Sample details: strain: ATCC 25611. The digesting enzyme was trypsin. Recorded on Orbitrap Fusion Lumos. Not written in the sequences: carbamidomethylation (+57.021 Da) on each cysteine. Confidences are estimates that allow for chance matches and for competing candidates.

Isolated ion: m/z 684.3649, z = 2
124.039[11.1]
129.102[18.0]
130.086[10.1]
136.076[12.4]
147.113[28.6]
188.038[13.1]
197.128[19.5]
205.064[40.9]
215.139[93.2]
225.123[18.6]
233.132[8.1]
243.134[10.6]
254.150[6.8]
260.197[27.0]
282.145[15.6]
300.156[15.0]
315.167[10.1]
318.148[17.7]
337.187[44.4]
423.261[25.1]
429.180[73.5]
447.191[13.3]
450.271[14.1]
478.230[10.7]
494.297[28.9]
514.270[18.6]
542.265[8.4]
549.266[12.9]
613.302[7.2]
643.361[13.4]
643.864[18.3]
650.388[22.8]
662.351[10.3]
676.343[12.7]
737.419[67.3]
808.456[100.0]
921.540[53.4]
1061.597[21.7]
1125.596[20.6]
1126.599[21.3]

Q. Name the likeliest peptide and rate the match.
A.
- EIGM[Oxidation]IASGVAYIK | 0.99

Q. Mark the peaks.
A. 808.456 [y_8] | 215.139 [a_2] | 429.180 [b_4-18] | 737.419 [y_7] | 921.540 [y_9] | 205.064 [int GM[Oxidation]] | 494.297 [y_4] | 147.113 [y_1] | 260.197 [y_2] | 423.261 [y_3] | 650.388 [y_6] | 1061.597 [y_11-64] | 1126.599 [y_11 iso1] | 1125.596 [y_11] | 225.123 [b_2-18] | 129.102 [y_1-18] | 318.148 [int IGM[Oxidation]] | 282.145 [b_3-18] | 300.156 [b_3] | 447.191 [b_4] | 136.076 [imm Y] | 243.134 [b_2] | 315.167 [int ASGV] | 130.086 [y_1-17] | 542.265 [b_5-18] | 613.302 [b_6-18]

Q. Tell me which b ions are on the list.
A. b2, b3 and b4.

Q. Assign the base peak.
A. Assignment for m/z 808.456: y_8, i.e. the last 8 residues (ASGVAYIK), charge 1+.

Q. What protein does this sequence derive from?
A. Probable endolytic peptidoglycan transglycosylase RlpA (rlpA, A0A2M8TI23), residues 102 to 114.